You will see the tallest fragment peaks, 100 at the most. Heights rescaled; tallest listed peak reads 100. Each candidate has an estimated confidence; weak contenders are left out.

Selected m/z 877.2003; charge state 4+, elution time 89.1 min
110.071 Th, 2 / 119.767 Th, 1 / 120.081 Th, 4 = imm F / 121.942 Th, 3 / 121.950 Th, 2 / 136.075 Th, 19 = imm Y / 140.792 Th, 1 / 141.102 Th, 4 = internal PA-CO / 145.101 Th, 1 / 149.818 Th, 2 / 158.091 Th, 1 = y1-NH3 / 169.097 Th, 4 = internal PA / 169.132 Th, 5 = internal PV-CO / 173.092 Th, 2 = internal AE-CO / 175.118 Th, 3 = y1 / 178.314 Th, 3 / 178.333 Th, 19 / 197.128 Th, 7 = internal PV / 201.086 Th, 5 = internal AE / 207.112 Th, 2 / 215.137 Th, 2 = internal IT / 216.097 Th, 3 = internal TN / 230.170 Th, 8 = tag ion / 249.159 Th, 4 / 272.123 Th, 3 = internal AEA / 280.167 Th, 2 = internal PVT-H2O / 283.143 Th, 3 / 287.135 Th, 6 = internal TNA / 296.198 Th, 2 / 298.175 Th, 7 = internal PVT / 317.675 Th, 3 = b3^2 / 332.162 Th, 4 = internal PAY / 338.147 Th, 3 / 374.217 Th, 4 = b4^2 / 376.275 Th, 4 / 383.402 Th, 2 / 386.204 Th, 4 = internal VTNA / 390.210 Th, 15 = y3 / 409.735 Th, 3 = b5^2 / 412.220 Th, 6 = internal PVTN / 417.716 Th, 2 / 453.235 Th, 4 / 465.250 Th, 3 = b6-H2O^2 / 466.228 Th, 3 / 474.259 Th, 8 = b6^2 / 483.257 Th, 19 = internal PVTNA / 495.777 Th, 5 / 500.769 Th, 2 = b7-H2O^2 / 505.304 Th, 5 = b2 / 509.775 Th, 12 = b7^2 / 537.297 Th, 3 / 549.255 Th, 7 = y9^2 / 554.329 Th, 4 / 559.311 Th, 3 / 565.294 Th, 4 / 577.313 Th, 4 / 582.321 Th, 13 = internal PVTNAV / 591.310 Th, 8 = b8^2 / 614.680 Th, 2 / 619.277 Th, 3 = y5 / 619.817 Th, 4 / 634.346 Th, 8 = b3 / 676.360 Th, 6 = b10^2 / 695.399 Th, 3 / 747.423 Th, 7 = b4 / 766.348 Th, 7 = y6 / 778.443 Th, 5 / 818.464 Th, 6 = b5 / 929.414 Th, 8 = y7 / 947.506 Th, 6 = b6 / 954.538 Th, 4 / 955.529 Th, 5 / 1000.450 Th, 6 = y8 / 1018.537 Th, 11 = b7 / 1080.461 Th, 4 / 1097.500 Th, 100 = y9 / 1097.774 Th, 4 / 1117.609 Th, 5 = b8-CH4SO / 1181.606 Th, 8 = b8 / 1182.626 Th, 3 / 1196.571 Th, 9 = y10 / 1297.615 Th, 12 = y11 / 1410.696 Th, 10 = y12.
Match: M[Oxidation]K[TMT6plex]EIAEAYLGYPVTNAVITVPAYFNDSQR (98%)
Modified residues: oxidation on M1 and a TMT 6/10/11-plex tag on K2
Precursor error: -2.3 ppm
Share of listed intensity explained: 77%
From protein: Heat shock 70 kDa protein 1A (HSPA1A, P0DMV8)
Location: 127-155
Taxon: Homo sapiens
Neutral mass: 3504.772 Da
Order not fixed by the main ion series: M1-K2, L9-G10, Y11-V17, N25-D26, S27-Q28

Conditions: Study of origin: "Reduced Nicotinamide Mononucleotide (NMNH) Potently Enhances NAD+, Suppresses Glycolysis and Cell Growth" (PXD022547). Source organism: Homo sapiens. Recorded for this sample: material: cultured cells. The enzyme used for digestion was trypsin. Recorded with HCD fragmentation (instrument: Orbitrap Fusion Lumos).